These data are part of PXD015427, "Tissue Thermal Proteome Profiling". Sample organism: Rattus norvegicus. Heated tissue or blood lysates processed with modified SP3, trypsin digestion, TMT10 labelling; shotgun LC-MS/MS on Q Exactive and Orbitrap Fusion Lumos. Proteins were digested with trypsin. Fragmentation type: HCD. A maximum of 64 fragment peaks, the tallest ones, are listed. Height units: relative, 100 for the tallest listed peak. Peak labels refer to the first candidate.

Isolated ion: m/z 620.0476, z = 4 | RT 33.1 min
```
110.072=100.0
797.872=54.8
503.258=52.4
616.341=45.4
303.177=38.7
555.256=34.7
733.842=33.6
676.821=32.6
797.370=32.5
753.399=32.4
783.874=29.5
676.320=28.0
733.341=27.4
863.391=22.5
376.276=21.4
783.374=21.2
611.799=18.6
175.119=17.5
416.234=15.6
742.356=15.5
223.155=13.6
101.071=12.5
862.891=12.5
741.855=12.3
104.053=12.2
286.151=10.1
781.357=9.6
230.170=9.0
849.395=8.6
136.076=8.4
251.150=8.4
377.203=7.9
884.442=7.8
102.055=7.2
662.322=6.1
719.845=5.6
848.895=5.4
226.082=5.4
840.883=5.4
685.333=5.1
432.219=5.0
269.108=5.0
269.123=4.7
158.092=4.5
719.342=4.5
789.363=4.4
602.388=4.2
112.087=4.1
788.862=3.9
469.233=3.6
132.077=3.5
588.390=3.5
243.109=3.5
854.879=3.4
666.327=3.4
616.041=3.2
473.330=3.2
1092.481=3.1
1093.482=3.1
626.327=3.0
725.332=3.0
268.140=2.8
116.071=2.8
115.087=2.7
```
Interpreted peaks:
175.12,y1
303.18,y2
432.22,y3
616.34,y5
753.40,y6
377.20,y6(2+)
884.44,y7
742.36,y12(2+)
416.23,b2
666.33,b4
781.36,b5
469.23,b6(2+)
555.26,b8(2+)
611.80,b9(2+)
676.32,b10(2+)
733.34,b11(2+)
797.37,b12(2+)
862.89,b13(2+)
158.09,y1-17
286.15,y2-17
733.84,y12-17(2+)
1092.48,b8-17
788.86,b12-17(2+)
223.16,internal HI-28
243.11,internal NQ
251.15,internal HI
269.11,internal MH
101.07,Q immonium
102.06,E immonium
104.05,M immonium
110.07,H immonium
112.09,R-17 immonium
136.08,Y immonium
230.17,tag ion
676.82,b10(2+) 13C
789.36,b12-17(2+) 13C
797.87,b12(2+) 13C
863.39,b13(2+) 13C
1093.48,b8-17 13C
Assignment: [TMT6plex]-ADSYDRGDLENQMHIAEQR (confidence 99%)
Modified residues: a TMT 6/10/11-plex tag on the N-terminus | Molecular formula: C99[13C]4H162N31[15N]O37S | Calculated monoisotopic mass: 2476.1604 Da | Error: +0.4 ppm | Share of listed intensity explained: 76% | Backbone bonds with an ion: 15 of 18 | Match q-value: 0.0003 | Protein match: E3 ubiquitin-protein ligase ARIH2 (Arih2, A0A8I6A0Y1) | Protein's organism: Rattus norvegicus | Order not fixed by the main ion series: A1-D2, S3-Y4, I15-A16